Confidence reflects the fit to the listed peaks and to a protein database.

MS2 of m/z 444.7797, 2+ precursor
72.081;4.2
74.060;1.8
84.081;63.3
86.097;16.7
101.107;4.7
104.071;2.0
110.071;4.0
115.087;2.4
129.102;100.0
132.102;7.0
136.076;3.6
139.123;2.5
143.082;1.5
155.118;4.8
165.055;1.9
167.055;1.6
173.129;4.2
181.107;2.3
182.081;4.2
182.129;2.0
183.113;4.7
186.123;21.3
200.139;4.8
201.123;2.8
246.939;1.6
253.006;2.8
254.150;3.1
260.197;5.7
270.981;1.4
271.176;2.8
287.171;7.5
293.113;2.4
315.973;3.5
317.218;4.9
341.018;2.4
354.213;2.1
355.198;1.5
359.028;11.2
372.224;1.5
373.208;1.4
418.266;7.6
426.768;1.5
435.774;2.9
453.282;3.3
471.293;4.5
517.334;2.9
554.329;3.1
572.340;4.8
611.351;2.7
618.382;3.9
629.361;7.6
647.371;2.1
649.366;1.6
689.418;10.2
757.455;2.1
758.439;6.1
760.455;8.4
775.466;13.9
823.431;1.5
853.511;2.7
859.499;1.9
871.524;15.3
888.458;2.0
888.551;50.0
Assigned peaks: 72.081 is immonium V, 74.060 is immonium T, 84.081 is immonium K-NH3, 86.097 is immonium L/I, 101.107 is a1, 132.102 is y1, 182.129 is b2-H2O, 183.113 is b2-NH3, 200.139 is b2, 201.123 is y4-NH3++, 254.150 is b3-NH3, 260.197 is y2, 271.176 is b3, 287.171 is internal TGK, 317.218 is y3, 354.213 is b4-H2O, 355.198 is b4-NH3, 372.224 is b4, 373.208 is internal ATVT, 418.266 is y4, 435.774 is prec-H2O++, 453.282 is b5-H2O, 471.293 is b5, 517.334 is y5, 554.329 is b6-H2O, 572.340 is b6, 611.351 is b7-H2O, 618.382 is y6, 629.361 is b7, 689.418 is y7, 757.455 is b8, 760.455 is y8, 888.551 is prec
Call: KAATVTGKL (99%)
Modifications: none
Elemental formula: C39H73N11O12
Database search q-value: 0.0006
Source protein: Transferrin receptor protein 1 (TFRC, P02786)
Neutral mass: 887.545 Da
Residues whose order the peaks leave open: none

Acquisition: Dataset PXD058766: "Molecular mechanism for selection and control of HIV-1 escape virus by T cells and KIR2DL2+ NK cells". The study's record names Homo sapiens and Human immunodeficiency virus 1. Conditions of this sample: strain: CD4.221-C*12:02; material: B lymphoblastoid cells; treatment: HIV-1 NL4-3 PolV472A infection; genotype: virus Pol V472A mutant; time: 3 days post infection; extract: HLA class I peptides (W6/32 immunoprecipitation); fraction: odd fraction pool. Protease: none. Spectra from Q Exactive HF.